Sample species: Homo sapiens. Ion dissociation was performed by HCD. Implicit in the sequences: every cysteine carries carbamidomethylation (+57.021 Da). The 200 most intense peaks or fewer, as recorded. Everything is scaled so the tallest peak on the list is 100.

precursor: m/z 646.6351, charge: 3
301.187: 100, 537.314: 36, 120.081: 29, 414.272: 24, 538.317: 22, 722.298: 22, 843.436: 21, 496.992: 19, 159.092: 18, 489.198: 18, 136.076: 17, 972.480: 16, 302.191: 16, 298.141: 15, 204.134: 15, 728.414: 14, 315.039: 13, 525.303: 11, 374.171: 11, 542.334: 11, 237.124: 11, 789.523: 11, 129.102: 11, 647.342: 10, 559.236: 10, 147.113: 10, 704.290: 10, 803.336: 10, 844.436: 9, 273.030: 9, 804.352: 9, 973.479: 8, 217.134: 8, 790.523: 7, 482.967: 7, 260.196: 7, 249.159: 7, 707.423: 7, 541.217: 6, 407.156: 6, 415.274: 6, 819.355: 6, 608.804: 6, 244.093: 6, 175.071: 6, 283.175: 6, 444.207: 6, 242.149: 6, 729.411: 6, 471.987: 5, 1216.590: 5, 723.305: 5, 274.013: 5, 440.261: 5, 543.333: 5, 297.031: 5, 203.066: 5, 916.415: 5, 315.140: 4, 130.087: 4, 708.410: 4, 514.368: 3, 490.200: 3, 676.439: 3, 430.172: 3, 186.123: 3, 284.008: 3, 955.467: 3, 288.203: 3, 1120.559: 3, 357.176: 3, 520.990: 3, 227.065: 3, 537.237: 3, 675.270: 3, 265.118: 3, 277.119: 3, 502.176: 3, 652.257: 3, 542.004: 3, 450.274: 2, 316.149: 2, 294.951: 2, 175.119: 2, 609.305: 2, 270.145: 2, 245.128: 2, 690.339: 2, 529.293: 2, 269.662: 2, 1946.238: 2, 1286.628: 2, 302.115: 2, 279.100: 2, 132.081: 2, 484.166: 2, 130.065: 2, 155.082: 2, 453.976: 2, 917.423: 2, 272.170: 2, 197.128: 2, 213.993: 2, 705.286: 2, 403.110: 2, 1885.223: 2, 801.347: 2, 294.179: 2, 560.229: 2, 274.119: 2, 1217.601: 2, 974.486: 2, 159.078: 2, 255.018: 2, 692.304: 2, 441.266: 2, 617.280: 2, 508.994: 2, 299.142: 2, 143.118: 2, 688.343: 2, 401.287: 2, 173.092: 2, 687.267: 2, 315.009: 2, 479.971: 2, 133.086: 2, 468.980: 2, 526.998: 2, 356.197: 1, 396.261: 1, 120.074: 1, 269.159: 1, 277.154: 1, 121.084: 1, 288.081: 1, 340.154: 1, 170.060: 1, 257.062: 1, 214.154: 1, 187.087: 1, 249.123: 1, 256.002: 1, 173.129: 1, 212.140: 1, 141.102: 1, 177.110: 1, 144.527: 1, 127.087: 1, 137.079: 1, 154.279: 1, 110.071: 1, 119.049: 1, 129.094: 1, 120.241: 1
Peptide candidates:
  DSLQDYPFEDWQLPGK	near certain
Chemical formula: C89H124N20O29
Error: -0.4 ppm
Cleavages seen: 14 of 15
Organism: Homo sapiens
Measured neutral mass: 1936.883 Da
Peak assignments:
301.187,y3
120.081,Imm-F
414.272,y4
722.298,b6
843.436,y7
159.092,Imm-W
489.198,internal PFED
136.076,Imm-Y
972.480,y8
302.191,y3 13C
298.141,b3-18
204.134,y2
728.414,y6
525.303,y5-17
374.171,internal PFE
542.334,y5
129.102,y1-18
559.236,b5
147.113,y1
704.290,b6-18
803.336,internal PFEDWQ
844.436,y7 13C
973.479,y8 13C
217.134,internal PF-28
407.156,internal QDY
415.274,y4 13C
819.355,b7
608.804,y10^2
244.093,internal QD
175.071,a2
283.175,y3-18
444.207,b4
242.149,internal LQ
729.411,y6 13C
1216.590,y10
723.305,b6 13C
543.333,y5 13C
203.066,b2
130.087,y1-17
490.200,internal PFED 13C
430.172,internal DWQ
186.123,y2-18
357.176,internal LQD
537.237,internal YPFE
277.119,internal FE
316.149,b3
609.305,y10^2 13C
245.128,internal PF
690.339,y11^2
302.115,internal DW
155.082,internal PG
801.347,b7-18
274.119,internal DW-28
1217.601,y10 13C
974.486,y8 13C2
299.142,b3-18 13C
356.197,y6-17^2
396.261,y4-18
121.084,Imm-F 13C
214.154,internal LQ-28
249.123,internal FE-28
127.087,internal PG-28
137.079,Imm-Y 13C